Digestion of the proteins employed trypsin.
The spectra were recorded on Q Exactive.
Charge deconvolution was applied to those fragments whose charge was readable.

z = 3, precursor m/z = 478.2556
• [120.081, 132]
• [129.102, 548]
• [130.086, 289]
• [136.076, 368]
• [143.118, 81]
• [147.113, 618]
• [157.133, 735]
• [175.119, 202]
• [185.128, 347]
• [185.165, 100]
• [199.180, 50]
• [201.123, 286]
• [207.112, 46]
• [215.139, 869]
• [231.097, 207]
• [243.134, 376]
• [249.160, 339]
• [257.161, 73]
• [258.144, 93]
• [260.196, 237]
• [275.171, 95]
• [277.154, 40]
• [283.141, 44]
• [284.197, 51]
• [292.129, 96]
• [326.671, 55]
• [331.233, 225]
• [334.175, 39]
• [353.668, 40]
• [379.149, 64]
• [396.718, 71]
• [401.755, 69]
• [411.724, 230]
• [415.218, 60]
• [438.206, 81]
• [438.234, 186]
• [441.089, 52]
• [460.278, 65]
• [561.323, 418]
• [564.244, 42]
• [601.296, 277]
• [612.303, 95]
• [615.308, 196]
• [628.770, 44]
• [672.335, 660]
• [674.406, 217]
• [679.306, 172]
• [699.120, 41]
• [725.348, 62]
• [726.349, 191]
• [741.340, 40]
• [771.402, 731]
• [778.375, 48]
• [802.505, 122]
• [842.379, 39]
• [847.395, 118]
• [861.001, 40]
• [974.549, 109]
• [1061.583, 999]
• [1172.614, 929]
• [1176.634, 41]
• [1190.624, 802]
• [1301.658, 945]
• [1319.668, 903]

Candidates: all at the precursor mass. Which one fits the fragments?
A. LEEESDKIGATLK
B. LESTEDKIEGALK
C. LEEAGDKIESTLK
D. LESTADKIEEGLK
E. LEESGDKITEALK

The answer is E, LEESGDKITEALK. Count the b and y ions that match: 6 for A, 6 for B, 6 for C, 5 for D and 13 for E.

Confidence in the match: secure, 99%
Matched peaks: y1-H2O+ = 129.10, y1-NH3+ = 130.09, y1+ = 147.11, int AL-CO = 157.13, int AL = 185.13, a2+ = 215.14, int TE = 231.10, b2+ = 243.13, y2+ = 260.20, y3+ = 331.23, y7++ = 401.76, int ITEA = 415.22, y4+ = 460.28, y5+ = 561.32, y6+ = 674.41, b7-H2O+ = 741.34, y7+ = 802.51, y9+ = 974.55, y10+ = 1061.58, y11-H2O+ = 1172.61, y11+ = 1190.62, y12-H2O+ = 1301.66, y12+ = 1319.67